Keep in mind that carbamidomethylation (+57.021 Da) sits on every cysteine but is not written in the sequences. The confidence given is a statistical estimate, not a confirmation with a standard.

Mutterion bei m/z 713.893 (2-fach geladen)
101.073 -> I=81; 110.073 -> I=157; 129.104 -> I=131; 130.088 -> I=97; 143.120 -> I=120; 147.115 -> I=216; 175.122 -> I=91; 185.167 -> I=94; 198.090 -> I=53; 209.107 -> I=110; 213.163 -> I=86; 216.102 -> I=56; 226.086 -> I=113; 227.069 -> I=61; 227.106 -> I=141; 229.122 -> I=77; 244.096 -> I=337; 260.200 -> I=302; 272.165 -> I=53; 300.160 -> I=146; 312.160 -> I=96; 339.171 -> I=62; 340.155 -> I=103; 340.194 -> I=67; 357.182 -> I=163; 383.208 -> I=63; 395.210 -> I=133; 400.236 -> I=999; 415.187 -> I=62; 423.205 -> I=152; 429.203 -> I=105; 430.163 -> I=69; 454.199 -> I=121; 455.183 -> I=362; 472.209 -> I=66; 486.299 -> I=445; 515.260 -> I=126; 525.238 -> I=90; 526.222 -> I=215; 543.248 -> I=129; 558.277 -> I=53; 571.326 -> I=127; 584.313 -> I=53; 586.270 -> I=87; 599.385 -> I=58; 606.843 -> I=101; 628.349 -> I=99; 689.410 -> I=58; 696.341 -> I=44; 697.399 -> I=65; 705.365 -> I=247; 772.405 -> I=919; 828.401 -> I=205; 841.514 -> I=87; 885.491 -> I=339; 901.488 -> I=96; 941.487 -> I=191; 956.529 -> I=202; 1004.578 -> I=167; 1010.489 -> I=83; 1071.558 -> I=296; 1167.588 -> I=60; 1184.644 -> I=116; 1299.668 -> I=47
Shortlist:
  VDAHYEIIPEIK: 0.99
Modified residues: none
Chemical formula: C66H103N15O20
Calculated mass: 1425.7504 Da
Explained intensity: 29%
Bond coverage: 8 of 11
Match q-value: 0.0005
Protein's organism: Brochothrix thermosphacta
Neutral mass: 1425.771 Da
Peak annotations: 147.115 is y1 +K; 260.200 is y2 +I; 486.299 is y4 +PE; 599.385 is y5 +I; 841.514 is y7 +EI; 1004.578 is y8 +Y; 571.326 is y9(2+) +H; 606.843 is y10(2+) +A; 423.205 is b4; 586.270 is b5 +Y; 828.401 is b7 +EI; 941.487 is b8 +I; 1167.588 is b10 +PE; 129.104 is y1-H2O; 130.088 is y1-NH3; 395.210 is a4; 558.277 is a5; 340.194 is internal IPE; 110.073 is imm(H)
Likely also present: QDIDALGSLDPQR [z=2] - 175.122 is y1; 244.096 is b2; 357.182 is b3; 400.236 is y3; 472.209 is b4; 543.248 is b5; 628.349 is y5; 772.405 is y7; 885.491 is y8; 956.529 is y9; 1071.558 is y10; 1184.644 is y11; 1299.668 is y12

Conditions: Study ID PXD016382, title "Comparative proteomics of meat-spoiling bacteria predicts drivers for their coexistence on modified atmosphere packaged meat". Sample conditions: material: bacterial cells; medium: meat simulation medium; time: exponential growth phase. The sample was digested using trypsin. Tandem mass spectra were obtained on Q Exactive HF-X by means of HCD fragmentation.